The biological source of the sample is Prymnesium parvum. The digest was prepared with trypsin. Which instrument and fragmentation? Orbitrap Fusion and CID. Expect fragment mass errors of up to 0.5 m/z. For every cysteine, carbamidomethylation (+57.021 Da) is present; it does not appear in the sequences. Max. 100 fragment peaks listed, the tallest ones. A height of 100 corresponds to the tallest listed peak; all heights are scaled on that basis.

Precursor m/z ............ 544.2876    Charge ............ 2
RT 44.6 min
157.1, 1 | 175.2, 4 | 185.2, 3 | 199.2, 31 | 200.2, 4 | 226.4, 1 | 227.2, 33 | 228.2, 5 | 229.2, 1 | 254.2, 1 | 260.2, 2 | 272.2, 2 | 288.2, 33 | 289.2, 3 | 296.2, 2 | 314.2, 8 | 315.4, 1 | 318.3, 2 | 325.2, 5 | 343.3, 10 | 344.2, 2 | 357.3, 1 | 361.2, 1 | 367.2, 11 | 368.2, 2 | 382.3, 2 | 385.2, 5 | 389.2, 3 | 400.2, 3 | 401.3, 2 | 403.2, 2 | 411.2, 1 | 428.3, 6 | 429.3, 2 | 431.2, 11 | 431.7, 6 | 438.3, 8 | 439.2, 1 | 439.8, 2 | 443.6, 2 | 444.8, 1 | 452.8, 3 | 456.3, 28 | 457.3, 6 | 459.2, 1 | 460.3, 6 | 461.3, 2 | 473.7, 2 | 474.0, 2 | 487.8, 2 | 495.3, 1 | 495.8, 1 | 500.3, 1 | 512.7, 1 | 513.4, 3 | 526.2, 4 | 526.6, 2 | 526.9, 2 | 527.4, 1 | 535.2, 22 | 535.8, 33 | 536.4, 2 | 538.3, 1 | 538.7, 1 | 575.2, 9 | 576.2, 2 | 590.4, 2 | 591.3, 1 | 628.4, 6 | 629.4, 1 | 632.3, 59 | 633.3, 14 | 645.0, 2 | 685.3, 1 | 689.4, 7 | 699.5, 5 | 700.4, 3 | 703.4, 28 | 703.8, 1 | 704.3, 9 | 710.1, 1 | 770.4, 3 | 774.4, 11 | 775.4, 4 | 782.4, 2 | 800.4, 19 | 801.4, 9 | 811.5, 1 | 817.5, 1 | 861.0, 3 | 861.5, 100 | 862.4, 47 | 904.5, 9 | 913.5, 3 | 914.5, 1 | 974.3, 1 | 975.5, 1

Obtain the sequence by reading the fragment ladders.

The uncharged mass of the precursor at m/z 544.2876 (2+) is 1086.561 Da.

y series (read from the C-terminus; start 19.018, water plus a proton):
y1 175.2: +156.2 = R
y2 288.2: +113.0 = L/I
y3 403.2: +115.0 = D
y4 460.3: +57.1 = G
y5 575.2: +114.9 = D
y6 632.3: +57.1 = G
y7 703.4: +71.1 = A
y8 774.4: +71.0 = A
y9 861.5: +87.1 = S
The last y ion falls 226.1 short of MH+, which corresponds to maybe E + P, or L/I + L/I; order not shown

b series, read from the N-terminus, beginning at a proton (1.007):
b2 227.2: +226.2 = maybe E + P, or L/I + L/I; order not shown
b3 314.2: +87.0 = S
b5 456.3: +142.1 = perhaps A + A
b6 513.4: +57.1 = G
b7 628.4: +115.0 = D
b9 800.4: +172.0 = maybe A + T, or D + G; order not shown
b10 913.5: +113.1 = L/I
The gap from the last b ion to the whole peptide (MH+, less water) is 156.1, which corresponds to R

These singly charged ions give only part of the sequence: [226.2]SAAGDGDLR. Leu and Ile weigh the same, so both are written L.

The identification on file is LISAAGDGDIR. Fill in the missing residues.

226.2: LI, 226.168 by calculation
The whole peptide comes to 1086.567 Da, against 1086.561 measured.

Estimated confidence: secure, 99%
Peak identities: 175.2 = y1, 199.2 = a2, 227.2 = b2, 288.2 = y2, 296.2 = b3-H2O, 314.2 = b3, 343.3 = y7-H2O(2+), 367.2 = b4-H2O, 368.2 = b4-H2O iso1, 403.2 = y3, 428.3 = a5, 431.2 = y9(2+), 438.3 = b5-H2O, 439.2 = b5-H2O iso1, 456.3 = b5, 457.3 = b5 iso1, 460.3 = y4, 461.3 = y4 iso1, 487.8 = y10(2+), 513.4 = b6, 535.2 = p-H2O(2+), 575.2 = y5, 576.2 = y5 iso1, 628.4 = b7, 629.4 = b7 iso1, 632.3 = y6, 633.3 = y6 iso1, 703.4 = y7, 774.4 = y8, 775.4 = y8 iso1, 800.4 = b9, 801.4 = b9 iso1, 861.5 = y9, 862.4 = y9 iso1, 913.5 = b10, 914.5 = b10 iso1